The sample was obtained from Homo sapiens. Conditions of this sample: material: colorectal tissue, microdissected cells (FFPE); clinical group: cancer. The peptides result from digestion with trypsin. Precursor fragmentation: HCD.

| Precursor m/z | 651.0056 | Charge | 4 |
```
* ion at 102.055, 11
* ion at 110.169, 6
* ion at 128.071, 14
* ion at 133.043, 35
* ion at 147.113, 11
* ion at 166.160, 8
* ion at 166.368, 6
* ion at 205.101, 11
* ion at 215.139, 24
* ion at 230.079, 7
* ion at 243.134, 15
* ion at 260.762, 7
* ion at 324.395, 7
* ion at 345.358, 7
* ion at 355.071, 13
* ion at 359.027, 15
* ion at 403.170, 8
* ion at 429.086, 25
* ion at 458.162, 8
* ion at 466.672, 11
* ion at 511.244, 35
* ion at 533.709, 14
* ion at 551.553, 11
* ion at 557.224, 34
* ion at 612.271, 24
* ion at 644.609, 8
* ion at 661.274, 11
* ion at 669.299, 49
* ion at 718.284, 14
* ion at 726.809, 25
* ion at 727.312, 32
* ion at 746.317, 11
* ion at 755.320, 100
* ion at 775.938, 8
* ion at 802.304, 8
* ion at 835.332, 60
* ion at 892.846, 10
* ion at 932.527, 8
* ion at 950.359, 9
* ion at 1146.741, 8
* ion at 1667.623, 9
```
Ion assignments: 147.113: y1 +K; 511.244: y8^2; 612.271: y10^2 +SD; 669.299: y11^2 +N; 726.809: y12^2 +D; 755.320: y13^2 +G; 835.332: y14^2 +C[Carbamidomethyl]; 557.224: y14^3; 892.846: y15^2 +D; 243.134: b2 +LE; 403.170: b3 +C[Carbamidomethyl]; 746.317: y13-H2O^2; 215.139: a2; 230.079: int ND; 102.055: imm(E); 133.043: imm(C(cam)); 727.312: y12^2 13C
Proposed sequence: LEC[Carbamidomethyl]NGENDC[Carbamidomethyl]GDNSDERDC[Carbamidomethyl]GRTK
Confidence: 90%
PTMs: carbamidomethylation on C3, carbamidomethylation on C9 and carbamidomethylation on C18
Formula: C95H153N35O45S3
Explained intensity: 66%
From protein: Complement component C6 (C6, P13671)
Organism: Homo sapiens
Neutral mass: 2599.993 Da